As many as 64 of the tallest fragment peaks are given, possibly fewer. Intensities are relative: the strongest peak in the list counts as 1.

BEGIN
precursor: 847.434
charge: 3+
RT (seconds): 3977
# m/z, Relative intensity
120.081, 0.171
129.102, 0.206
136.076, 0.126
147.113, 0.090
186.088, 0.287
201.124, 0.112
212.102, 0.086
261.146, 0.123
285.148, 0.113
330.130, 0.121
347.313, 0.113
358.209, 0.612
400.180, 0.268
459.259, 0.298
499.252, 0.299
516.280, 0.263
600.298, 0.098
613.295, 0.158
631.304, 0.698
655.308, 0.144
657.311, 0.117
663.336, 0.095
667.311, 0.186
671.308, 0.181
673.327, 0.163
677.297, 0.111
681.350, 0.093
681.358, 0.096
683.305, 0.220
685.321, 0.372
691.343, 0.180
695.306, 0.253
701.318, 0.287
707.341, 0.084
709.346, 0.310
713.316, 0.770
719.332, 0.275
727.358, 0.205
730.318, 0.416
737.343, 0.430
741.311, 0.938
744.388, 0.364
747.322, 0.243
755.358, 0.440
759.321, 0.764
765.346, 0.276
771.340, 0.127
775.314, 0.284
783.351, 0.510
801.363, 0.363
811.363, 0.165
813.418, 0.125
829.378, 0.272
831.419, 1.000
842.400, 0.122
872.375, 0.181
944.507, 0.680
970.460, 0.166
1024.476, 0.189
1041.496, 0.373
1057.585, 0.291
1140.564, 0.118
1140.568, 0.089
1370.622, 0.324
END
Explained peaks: 147.113 = y1 +K, 358.209 = y3 +PN, 459.259 = y4 +T, 516.280 = y5 +G, 631.304 = y6 +D, 744.388 = y7 +L, 831.419 = y8 +S, 944.507 = y9 +L, 1057.585 = y10 +L, 186.088 = b2 +AN, 400.180 = b4 +VD, 499.252 = b5 +V, 600.298 = b6 +T, 842.400 = b8 +NQ, 970.460 = b9 +Q, 1041.496 = b10 +A, 1140.564 = b11 +V, 1370.622 = b13 +DD, 129.102 = y1-H2O, 613.295 = y6-H2O, 727.358 = y7-NH3, 813.418 = y8-H2O, 1024.476 = b10-NH3, 330.130 = VDD internal
Putative peptide: ANVDVTNQQAVDDLLLSLDGTPNK (very high, 99%)
Formula: C107H178N30O41; Theoretical neutral mass: 2539.2766 Da; Intensity explained: 42%; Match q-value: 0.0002; Measured neutral mass: 2539.280 Da

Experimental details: Proteolysis was carried out with trypsin.